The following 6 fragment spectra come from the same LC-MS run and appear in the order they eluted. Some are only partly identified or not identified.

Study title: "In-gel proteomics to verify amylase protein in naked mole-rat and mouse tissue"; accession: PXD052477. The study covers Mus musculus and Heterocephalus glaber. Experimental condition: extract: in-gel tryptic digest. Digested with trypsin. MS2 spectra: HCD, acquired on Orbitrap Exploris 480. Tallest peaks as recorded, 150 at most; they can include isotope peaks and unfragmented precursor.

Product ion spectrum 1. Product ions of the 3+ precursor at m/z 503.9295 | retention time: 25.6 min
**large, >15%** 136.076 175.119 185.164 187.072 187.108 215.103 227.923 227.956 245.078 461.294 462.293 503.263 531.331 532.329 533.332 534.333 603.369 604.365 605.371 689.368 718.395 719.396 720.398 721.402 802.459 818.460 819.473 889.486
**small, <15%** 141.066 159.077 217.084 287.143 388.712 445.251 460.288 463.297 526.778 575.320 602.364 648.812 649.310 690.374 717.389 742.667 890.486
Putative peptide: LVDEYSLNSGKQR picked at isotope +1
Confidence in the match: firm
Modifications: none; Monoisotopic mass: 1507.7631 Da; Bonds covered: 6 of 12; Order taken from the database: L1-V2, D3-E4, N8-Q12
Ions assigned: y1 (175.119), y6 (689.368), y7 (802.459), y8 (889.486), y8++ (445.251), y9++ (526.778), y11++ (648.812), a2 (185.164), immonium Y (136.076), y11++ iso1 (649.310), y6 iso1 (690.374), y8 iso1 (890.486)

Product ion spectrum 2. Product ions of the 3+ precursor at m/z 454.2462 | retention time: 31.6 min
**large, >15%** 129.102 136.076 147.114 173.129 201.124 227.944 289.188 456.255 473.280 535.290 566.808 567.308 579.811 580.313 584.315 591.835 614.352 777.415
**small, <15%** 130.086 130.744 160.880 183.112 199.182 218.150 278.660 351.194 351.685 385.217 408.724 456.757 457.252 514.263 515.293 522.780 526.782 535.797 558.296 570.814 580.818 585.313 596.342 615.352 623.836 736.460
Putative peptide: DIRAQYET[Dehydrated]IAAK
Confidence in the match: fair
Next best: DIRAQYE[Dehydrated]TIAAK (speculative)
The fragments leave the site open.
Ions assigned, taking the likeliest candidate: y1 (147.114), y2 (218.150), y3 (289.188), y6 (614.352), y7 (777.415), y10++ (566.808), b3 (385.217), b4 (456.255), b5 (584.315), y1-H2O (129.102), y1-NH3 (130.086), y6-H2O (596.342), y10-NH3++ (558.296), a2 (201.124), immonium Y (136.076), y10++ iso1 (567.308), b5 iso1 (585.313), y6 iso1 (615.352)

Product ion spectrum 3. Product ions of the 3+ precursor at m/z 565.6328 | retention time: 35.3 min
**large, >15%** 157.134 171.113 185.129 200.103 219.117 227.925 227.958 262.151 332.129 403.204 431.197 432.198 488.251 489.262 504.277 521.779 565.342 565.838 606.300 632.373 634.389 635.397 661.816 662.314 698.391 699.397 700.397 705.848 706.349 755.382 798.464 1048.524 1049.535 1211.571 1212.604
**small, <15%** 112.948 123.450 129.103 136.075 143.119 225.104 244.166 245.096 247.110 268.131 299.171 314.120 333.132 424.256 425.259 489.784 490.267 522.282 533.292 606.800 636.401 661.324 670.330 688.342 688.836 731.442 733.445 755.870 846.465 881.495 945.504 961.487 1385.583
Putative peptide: IAVAQYSDDVKLESR picked at isotope +1
Confidence in the match: firm
Modifications: none; Monoisotopic mass: 1692.8683 Da; Bonds covered: 11 of 14; Order taken from the database: I1-A2, L12-E13, S14-R15
Ions assigned: y2 (262.151), y4 (504.277), y5 (632.373), y6 (731.442), y7 (846.465), y8 (961.487), y9 (1048.524), y10++ (606.300), y11++ (670.330), y12++ (705.848), y13++ (755.382), b2 (185.129), y11-H2O++ (661.324), y11-NH3++ (661.816), a2 (157.134), int VAQ (299.171), immonium Y (136.075), y10++ iso1 (606.800), y11-NH3++ iso1 (662.314), y12++ iso1 (706.349), y9 iso1 (1049.535)

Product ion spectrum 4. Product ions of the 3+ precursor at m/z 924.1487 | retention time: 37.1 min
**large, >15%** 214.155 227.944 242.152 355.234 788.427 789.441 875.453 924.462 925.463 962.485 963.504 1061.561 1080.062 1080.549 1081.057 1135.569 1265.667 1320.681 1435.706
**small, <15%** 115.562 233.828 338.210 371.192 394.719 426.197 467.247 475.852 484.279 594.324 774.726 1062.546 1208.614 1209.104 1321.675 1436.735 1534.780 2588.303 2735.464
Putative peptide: QLLEQPQAEAKVN[Deamidated]GTTVSSPSTSLQR
Confidence in the match: good
Modifications: deamidation on N13; Monoisotopic mass: 2769.4145 Da; Bonds covered: 11 of 25; Order taken from the database: Q1-L2, P6-K11, G14-T16, P20-R26
Ions assigned: y7 (788.427), y7++ (394.719), y8 (875.453), y9 (962.485), y10 (1061.561), y13 (1320.681), y14 (1435.706), y15 (1534.780), y21++ (1080.062), y23++ (1208.614), b2 (242.152), b3 (355.234), b4 (484.279), y22-NH3++ (1135.569), b3-NH3 (338.210), b4-NH3 (467.247), b5-H2O (594.324), a2 (214.155), int LEQ (371.192), int PQAE (426.197), y13 iso1 (1321.675)

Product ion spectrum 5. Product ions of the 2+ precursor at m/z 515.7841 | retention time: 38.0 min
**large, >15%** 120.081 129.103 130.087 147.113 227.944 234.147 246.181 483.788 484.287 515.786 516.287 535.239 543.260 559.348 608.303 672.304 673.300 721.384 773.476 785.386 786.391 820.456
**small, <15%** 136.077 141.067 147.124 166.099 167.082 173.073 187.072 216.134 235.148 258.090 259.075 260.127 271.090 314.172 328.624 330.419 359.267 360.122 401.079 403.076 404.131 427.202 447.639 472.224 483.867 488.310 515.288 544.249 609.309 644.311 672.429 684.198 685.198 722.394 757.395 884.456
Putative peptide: QM[Oxidation]T[Dehydrated]LAELVK
Confidence in the match: fair
Ions assigned: y1 (147.113), y2 (246.181), y3 (359.267), y4 (488.310), y5 (559.348), y6 (672.429), b4 (472.224), b5 (543.260), b6 (672.304), b7 (785.386), b8 (884.456), y1-H2O (129.103), y1-NH3 (130.087), b2-H2O (258.090), b2-NH3 (259.075), b6-CH4SO (608.303), b7-CH4SO (721.384), b8-CH4SO (820.456), a6 (644.311), a7 (757.395), parent-CH4SO++ (483.788), parent++ (515.786), int LAE (314.172), parent-CH4SO++ iso1 (484.287), parent++ iso1 (516.287), b6-CH4SO iso1 (609.309), b7-CH4SO iso1 (722.394), b7 iso1 (786.391)

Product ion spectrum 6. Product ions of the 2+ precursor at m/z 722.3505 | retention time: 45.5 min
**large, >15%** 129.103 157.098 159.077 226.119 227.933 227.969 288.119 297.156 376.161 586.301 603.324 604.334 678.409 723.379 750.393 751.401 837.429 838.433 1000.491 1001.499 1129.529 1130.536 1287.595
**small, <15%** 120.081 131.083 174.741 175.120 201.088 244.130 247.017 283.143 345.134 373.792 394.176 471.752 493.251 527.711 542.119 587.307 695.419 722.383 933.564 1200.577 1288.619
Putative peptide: GVSAEYSFPIW[Dioxidation]R
Confidence in the match: good
Modifications: dioxidation on W11; Monoisotopic mass: 1442.6830 Da; Bonds covered: 8 of 11; Order taken from the database: G1-V2, P9-W11
Ions assigned: y1 (175.120), y4 (603.324), y5 (750.393), y6 (837.429), y7 (1000.491), y8 (1129.529), y9 (1200.577), y10 (1287.595), b2 (157.098), b3 (244.130), y2-NH3 (376.161), y4-NH3 (586.301), b3-H2O (226.119), b4-H2O (297.156), a2 (129.103), int SA-CO (131.083), int SA (159.077), int AE (201.088), int SAE (288.119), immonium F (120.081), y4-NH3 iso1 (587.307), y5 iso1 (751.401), y6 iso1 (838.433), y7 iso1 (1001.499), y8 iso1 (1130.536)